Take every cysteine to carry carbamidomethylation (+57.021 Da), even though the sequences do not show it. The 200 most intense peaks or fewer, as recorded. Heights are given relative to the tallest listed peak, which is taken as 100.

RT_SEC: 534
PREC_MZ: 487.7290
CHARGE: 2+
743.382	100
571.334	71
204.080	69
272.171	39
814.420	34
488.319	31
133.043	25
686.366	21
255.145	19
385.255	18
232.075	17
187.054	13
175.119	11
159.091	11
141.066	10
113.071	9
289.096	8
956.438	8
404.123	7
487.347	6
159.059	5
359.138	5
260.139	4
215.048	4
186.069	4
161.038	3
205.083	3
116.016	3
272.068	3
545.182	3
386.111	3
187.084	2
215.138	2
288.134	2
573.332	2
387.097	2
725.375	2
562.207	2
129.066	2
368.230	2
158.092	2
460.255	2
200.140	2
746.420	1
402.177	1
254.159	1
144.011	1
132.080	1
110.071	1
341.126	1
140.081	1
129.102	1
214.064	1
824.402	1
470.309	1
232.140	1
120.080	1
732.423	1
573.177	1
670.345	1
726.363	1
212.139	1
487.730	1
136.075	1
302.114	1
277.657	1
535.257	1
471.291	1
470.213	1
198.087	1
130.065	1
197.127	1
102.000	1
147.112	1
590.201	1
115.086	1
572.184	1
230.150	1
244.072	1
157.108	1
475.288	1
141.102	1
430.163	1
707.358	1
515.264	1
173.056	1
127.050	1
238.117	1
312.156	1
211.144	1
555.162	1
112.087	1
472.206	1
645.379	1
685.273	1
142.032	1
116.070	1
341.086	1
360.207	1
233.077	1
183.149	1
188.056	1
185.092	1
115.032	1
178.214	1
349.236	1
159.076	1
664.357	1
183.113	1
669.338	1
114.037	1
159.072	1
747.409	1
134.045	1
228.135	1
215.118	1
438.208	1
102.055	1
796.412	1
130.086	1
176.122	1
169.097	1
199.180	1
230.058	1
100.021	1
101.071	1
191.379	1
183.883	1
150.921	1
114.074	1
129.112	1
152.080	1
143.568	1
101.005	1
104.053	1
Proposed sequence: CAGDWLPR, probability 99%
Monoisotopic mass: 973.4440 Da
Error: -0.6 ppm
Share of listed intensity explained: 73%
Cleavages seen: 7 of 7
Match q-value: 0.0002
Stretches of unproven order: none
Marked peaks: 101.071 int(AG-CO), 112.087 R-NH3 immonium, 129.066 int(AG), 129.112 R immonium, 133.043 a1, 134.045 a1 isotope, 157.108 y1-H2O, 158.092 y1-NH3, 159.091 W immonium, 173.056 int(GD), 175.119 y1, 176.122 y1 isotope, 183.149 int(LP-CO), 204.080 a2, 205.083 a2 isotope, 211.144 int(LP), 214.064 b2-H2O, 232.075 b2, 233.077 b2 isotope, 254.159 y2-H2O, 255.145 y2-NH3, 272.171 y2, 277.657 y4-NH3²⁺, 289.096 b3, 302.114 int(DW), 368.230 y3-NH3, 385.255 y3, 386.111 b4-H2O, 404.123 b4, 487.730 precursor²⁺, 562.207 a5, 571.334 y4, 590.201 b5, 669.338 y5-NH3, 685.273 b6-H2O, 686.366 y5, 725.375 y6-H2O, 726.363 y6-NH3, 743.382 y6, 796.412 y7-H2O, 814.420 y7

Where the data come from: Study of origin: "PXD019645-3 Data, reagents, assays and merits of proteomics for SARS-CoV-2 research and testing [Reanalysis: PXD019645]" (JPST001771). Cell lysates digested, peptides fractionated into many fractions (possibly stable isotope labelled), analysed by LC-MS/MS on an Orbitrap Fusion Lumos; reanalysed with MaxQuant. Experimental condition: material: cells. Digest: trypsin. Spectra were acquired on Orbitrap Fusion Lumos.